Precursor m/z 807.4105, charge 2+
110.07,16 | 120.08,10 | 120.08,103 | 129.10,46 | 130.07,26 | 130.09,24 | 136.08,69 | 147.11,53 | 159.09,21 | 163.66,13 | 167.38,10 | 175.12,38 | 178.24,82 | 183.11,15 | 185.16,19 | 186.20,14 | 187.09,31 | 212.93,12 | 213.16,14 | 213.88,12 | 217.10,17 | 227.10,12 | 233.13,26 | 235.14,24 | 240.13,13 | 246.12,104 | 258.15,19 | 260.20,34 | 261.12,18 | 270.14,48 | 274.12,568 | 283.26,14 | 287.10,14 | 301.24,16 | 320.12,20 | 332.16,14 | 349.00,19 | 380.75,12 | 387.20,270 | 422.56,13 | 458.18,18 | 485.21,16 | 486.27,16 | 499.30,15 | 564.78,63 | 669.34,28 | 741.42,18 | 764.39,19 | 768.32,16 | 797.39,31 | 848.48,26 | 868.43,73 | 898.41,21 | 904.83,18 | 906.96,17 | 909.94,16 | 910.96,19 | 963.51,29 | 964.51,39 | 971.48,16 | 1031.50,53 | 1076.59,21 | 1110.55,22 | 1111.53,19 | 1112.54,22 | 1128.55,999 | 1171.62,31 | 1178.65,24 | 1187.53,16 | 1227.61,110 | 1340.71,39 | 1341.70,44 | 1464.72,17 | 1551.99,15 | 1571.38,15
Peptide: SWLVPYAQYSMLR
Est. probability: 0.99
Other possibilities: none close
Modifications: none
Formula: C76H112N18O19S
Theoretical neutral mass: 1612.8072 Da
Intensity explained: 69%
Bond coverage: 8 of 12
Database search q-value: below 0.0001
Fragment matches: 136.08 = imm. Y, 159.09 = imm. W, 175.12 = y1, 185.16 = internal-LV-CO, 213.16 = internal-LV, 233.13 = internal-PY-CO, 246.12 = a2, 261.12 = internal-PY, 274.12 = b2, 332.16 = internal-PYA, 387.20 = b3, 486.27 = b4, 564.78 = y9²⁺, 669.34 = y5, 797.39 = y6, 868.43 = y7, 1031.50 = y8, 1110.55 = y9-H2O, 1111.53 = y9-NH3, 1112.54 = y9-NH3+i, 1128.55 = y9, 1227.61 = y10, 1340.71 = y11, 1341.70 = y11+i

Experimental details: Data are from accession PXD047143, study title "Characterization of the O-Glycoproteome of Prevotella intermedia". Sample: Prevotella intermedia ATCC 25611 = DSM 20706. Sample details: strain: ATCC 25611. The sample was digested using trypsin. Run on Orbitrap Fusion Lumos.